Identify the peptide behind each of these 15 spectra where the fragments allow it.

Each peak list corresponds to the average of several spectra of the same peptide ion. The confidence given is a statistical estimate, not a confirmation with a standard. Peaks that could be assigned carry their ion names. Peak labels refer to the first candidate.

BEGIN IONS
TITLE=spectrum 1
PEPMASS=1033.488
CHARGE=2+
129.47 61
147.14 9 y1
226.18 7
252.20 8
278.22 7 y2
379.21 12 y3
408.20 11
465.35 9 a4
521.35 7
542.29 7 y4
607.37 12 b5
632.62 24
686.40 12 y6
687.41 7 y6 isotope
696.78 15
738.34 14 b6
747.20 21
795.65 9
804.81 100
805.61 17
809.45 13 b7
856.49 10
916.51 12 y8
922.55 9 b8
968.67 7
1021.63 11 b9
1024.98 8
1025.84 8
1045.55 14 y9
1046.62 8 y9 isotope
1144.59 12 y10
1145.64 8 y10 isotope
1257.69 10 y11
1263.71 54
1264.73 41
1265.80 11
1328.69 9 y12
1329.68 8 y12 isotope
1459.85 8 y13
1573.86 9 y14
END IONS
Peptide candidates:
  IQNHNMALVETEGSYTMK (0.99)
Cleavages seen: 12 of 17

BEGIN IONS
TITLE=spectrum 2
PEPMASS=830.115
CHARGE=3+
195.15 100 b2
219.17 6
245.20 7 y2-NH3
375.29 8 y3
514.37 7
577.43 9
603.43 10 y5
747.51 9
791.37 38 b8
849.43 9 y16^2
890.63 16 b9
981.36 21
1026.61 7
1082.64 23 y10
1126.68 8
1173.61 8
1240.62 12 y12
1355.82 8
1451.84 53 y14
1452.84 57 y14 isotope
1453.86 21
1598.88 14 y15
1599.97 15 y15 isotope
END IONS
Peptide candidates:
  GHIALDIAVFPNGTTGHALDILSR (0.90)
Cleavages seen: 8 of 23

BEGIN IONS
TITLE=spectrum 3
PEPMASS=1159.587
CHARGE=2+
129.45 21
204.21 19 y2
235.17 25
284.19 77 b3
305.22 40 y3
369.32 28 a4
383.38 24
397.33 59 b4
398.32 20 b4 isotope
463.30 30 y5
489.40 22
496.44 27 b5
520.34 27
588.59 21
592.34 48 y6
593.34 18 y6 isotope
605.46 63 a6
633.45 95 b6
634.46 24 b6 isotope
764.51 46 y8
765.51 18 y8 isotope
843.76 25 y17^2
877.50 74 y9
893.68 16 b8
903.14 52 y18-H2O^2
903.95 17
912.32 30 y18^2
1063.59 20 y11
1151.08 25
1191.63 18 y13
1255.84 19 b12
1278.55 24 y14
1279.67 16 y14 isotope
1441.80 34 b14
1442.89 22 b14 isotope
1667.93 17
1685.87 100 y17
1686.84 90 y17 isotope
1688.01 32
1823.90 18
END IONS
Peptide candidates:
  GLLIVHPYFSGAADIGDEGTTGK (0.99)
Cleavages seen: 14 of 22

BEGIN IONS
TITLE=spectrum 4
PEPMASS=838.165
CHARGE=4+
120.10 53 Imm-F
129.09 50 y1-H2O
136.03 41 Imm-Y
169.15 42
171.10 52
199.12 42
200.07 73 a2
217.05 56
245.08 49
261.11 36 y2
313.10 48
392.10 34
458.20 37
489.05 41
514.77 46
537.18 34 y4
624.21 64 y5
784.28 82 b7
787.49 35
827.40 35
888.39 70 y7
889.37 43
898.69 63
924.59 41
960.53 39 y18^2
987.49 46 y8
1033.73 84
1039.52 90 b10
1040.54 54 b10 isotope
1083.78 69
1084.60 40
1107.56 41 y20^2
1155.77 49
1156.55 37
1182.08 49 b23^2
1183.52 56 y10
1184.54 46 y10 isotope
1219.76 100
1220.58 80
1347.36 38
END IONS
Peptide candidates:
  KVVNIDDPSAPFFAAQ(deam)GGHDVPVVTYSFENK (0.90)
Cleavages seen: 10 of 30

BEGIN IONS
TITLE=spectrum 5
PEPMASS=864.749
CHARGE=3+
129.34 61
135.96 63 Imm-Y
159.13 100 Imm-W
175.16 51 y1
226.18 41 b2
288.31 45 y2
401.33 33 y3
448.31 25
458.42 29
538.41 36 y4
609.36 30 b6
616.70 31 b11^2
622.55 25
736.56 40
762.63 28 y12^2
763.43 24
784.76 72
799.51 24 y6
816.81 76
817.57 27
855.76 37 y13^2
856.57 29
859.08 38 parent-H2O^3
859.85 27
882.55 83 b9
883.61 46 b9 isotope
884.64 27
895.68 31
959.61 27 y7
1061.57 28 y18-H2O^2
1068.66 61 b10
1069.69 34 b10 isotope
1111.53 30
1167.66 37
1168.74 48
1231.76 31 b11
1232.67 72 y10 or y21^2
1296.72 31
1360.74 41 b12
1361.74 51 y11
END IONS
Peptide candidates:
  KPQVGVSSVWYEGN(deam)TC(cam)NM(ox)HLLR (0.65)
  KPQVGVSSVWYEGNTC(cam)N(deam)M(ox)HLLR (0.30)

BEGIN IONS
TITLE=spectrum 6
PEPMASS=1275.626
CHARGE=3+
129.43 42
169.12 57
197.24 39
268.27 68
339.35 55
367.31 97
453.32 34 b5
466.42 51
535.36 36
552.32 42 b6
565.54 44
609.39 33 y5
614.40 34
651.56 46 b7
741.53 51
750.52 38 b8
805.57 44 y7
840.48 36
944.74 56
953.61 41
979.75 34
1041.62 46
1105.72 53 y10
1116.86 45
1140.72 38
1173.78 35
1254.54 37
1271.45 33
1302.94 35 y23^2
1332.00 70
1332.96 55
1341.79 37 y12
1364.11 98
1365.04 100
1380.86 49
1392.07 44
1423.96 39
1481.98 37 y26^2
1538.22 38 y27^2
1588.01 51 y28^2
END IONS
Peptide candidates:
  GKPVAVVVLDGWGEANPDQYN(deam)C(cam)IHVAQTPVM(ox)DSLK (0.35)
  GKPVAVVVLDGWGEAN(deam)PDQYNC(cam)IHVAQTPVM(ox)DSLK (0.30)
  GKPVAVVVLDGWGEANPDQ(deam)YNC(cam)IHVAQTPVM(ox)DSLK (0.25)

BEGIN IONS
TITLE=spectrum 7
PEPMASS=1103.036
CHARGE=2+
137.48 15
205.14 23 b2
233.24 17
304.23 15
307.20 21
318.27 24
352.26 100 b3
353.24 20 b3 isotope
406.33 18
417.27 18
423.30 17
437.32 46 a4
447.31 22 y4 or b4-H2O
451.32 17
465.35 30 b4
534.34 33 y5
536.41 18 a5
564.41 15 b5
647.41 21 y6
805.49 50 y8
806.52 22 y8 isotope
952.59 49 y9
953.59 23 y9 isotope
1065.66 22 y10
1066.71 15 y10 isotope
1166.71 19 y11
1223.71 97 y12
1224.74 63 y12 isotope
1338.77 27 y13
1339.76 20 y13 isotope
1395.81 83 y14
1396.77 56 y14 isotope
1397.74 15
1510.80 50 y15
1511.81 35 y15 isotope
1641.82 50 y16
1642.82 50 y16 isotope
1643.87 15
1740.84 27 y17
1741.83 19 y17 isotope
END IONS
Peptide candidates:
  FGFIVMDGN(deam)GTLFGTLSGNTR (0.99)
Cleavages seen: 14 of 20

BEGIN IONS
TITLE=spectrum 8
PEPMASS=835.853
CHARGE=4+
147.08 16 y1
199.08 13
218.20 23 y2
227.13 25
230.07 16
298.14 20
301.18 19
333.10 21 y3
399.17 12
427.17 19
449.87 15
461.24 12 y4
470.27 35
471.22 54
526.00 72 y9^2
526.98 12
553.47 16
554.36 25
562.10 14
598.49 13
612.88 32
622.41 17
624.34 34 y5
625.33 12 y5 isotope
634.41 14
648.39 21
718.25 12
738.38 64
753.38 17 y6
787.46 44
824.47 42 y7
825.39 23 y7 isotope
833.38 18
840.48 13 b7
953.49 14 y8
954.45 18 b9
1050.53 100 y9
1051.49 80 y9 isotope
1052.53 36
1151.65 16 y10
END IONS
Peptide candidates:
  IGEHM(ox)QQGGGSGSAGGSGSSSGGDQTPEAEYQDAK (0.90)
Cleavages seen: 12 of 34

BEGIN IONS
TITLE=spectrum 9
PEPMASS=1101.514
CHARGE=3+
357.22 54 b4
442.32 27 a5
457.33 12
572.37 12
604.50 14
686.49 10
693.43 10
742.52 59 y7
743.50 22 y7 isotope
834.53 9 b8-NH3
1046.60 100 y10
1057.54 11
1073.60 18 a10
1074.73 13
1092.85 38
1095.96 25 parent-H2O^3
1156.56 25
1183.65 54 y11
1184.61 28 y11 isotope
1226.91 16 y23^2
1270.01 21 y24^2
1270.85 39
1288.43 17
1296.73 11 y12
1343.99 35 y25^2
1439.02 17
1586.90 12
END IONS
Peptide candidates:
  GDALLFFSLHPDSTTDSDSLHGSC(cam)PAIEGQK (0.90)
Cleavages seen: 8 of 30

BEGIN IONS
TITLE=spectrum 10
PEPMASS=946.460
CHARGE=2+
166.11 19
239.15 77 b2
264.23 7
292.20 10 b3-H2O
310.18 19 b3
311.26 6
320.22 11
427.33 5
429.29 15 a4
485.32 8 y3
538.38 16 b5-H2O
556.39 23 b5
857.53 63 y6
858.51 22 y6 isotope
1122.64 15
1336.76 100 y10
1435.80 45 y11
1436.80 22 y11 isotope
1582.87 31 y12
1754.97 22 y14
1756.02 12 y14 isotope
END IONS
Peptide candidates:
  HTAFVTNYTPQFYFR (0.99)
Cleavages seen: 7 of 14

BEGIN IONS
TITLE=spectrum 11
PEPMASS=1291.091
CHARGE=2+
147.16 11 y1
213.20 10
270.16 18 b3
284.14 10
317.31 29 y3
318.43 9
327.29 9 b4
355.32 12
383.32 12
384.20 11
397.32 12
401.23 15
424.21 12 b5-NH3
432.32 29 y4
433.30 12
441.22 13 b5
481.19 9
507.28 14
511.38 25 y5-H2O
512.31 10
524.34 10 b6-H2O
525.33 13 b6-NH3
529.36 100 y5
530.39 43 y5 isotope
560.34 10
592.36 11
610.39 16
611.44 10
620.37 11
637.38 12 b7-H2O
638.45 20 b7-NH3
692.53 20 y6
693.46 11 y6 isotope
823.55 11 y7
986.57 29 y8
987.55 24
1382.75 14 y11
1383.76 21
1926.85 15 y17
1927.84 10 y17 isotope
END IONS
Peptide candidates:
  GPDGNTIGPSMGN(deam)PWIYMYPN(deam)GLK (0.99)
Cleavages seen: 12 of 23

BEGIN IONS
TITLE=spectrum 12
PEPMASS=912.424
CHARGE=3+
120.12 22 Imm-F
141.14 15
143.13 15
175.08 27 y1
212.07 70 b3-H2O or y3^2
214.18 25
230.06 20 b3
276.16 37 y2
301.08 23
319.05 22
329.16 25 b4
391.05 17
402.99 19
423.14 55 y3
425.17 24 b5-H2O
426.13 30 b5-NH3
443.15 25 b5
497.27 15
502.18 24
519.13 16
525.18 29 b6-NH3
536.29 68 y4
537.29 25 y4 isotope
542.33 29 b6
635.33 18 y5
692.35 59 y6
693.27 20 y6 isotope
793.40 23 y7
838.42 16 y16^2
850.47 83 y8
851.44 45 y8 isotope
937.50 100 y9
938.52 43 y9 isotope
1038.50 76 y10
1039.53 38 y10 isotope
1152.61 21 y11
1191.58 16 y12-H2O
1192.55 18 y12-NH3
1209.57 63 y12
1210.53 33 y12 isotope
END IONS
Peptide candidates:
  GTAVNVQC(cam)MVFGN(deam)M(ox)GNTSGTGVLFTR (0.60)
  GTAVNVQC(cam)M(ox)VFGN(deam)MGNTSGTGVLFTR (0.20)
  GTAVNVQ(deam)C(cam)MVFGNM(ox)GNTSGTGVLFTR (0.15)

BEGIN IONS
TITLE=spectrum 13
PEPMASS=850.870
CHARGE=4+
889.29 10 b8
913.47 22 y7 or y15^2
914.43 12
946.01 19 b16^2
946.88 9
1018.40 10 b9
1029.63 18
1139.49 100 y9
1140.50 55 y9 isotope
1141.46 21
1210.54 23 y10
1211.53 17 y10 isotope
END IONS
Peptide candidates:
  HIYSESDGEM(ox)HWSTDVYHAPEYQYGNLR (0.50)
  HIYSESDGEMHW(ox)STDVYHAPEYQYGNLR (0.10)

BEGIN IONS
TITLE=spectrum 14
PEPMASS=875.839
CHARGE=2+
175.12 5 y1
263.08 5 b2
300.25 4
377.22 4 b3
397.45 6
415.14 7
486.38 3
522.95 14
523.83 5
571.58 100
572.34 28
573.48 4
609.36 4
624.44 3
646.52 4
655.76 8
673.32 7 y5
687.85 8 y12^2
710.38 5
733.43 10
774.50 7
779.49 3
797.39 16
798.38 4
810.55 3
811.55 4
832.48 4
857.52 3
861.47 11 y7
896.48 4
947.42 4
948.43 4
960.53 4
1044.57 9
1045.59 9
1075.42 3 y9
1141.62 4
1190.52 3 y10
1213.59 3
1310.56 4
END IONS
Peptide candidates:
  FDNPSDDVSTGM(ox)M(ox)M(ox)R (0.90)
Cleavages seen: 7 of 14

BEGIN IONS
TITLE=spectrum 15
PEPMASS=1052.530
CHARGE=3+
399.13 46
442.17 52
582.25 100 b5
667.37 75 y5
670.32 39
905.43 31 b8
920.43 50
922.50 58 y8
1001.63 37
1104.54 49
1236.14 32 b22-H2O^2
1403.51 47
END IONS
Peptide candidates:
  HDVTEPLLVEVDQ(deam)IYHLAC(cam)PASPIFYK (0.60)

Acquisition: In terms of species, the sample is from Zea mays. Peptides were fragmented with HCD. Fragment masses are of low resolution, good to about 0.5 m/z.